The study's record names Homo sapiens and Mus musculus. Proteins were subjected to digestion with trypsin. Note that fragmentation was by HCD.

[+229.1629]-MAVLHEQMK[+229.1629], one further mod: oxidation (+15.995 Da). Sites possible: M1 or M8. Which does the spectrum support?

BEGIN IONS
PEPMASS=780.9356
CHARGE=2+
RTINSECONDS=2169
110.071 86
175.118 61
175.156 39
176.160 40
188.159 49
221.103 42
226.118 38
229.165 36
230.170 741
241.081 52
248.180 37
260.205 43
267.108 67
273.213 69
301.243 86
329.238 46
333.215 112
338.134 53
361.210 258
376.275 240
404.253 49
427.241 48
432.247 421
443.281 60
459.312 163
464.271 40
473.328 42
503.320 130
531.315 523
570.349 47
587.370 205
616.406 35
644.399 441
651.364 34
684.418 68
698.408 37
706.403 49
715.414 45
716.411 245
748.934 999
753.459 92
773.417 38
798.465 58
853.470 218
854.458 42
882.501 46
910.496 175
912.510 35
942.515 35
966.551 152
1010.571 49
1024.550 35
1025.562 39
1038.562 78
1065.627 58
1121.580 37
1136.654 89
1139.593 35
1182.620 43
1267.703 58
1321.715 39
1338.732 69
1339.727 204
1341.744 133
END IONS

The site of modification is M8; the peptide is [+229.1629]-MAVLHEQM[+15.9949]K[+229.1629]. Placement on M8 fits b2 at 432.247, b3 at 531.315 and b4 at 644.399; placement on M1 does not.

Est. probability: 0.99
Assigned peaks: Imm-H = 110.071, cleaved tag = 230.170, a1 = 333.215, b1 = 361.210, y1 = 376.275, a2 = 404.253, b2 = 432.247, y2-64 = 459.312, a3 = 503.320, b3 = 531.315, y3-64 = 587.370, a4 = 616.406, b4 = 644.399, y3 = 651.364, y4-64 = 716.411, p-64^2+ = 748.934, y5-64 = 853.470, a6 = 882.501, b6 = 910.496, y6-64 = 966.551, b7 = 1038.562, y7-64 = 1065.627, y8-64 = 1136.654